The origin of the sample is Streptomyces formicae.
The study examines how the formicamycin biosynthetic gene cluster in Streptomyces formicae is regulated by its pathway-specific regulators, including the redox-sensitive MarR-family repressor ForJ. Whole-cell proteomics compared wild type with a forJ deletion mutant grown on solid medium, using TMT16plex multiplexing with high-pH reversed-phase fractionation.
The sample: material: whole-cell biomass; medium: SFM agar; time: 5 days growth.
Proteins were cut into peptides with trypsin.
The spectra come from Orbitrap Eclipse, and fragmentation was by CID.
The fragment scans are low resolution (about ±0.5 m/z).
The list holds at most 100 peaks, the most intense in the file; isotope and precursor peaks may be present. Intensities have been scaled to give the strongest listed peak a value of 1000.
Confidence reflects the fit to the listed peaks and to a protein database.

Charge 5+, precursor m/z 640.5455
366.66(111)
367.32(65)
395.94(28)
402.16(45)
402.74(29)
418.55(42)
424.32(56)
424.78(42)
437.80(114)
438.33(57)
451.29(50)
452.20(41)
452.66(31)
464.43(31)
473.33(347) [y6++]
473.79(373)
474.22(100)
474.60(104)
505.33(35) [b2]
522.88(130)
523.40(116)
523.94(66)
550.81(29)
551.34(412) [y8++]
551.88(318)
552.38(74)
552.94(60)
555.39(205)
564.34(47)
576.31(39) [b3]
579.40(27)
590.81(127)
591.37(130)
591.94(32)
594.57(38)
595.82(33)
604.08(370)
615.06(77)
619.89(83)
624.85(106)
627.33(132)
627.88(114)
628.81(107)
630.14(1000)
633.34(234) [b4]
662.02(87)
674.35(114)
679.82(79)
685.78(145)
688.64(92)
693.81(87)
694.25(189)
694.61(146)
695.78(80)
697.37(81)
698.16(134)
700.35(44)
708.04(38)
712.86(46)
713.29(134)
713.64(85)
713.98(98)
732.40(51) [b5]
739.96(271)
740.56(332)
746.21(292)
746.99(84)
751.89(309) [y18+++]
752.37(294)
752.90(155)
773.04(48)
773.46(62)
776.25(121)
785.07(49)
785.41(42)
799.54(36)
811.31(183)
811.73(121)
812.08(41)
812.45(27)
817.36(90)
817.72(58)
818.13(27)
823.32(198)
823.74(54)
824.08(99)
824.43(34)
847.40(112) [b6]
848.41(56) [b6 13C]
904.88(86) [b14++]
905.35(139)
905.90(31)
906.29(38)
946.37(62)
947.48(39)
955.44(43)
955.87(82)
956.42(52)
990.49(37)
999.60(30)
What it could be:
- [+304.2071]-AEAGVDVYAFTHNETSTGVAAPVK[+304.2071]R: very strong
Modifications: a TMTpro tag on the N-terminus and a TMTpro tag on K24 | Theoretical neutral mass: 3197.6966 Da | Matched intensity: 15% | Bonds covered: 9 of 24 | Source protein: Phosphoserine aminotransferase (serC, A0A291QAX7) | Precursor neutral mass: 3197.691 Da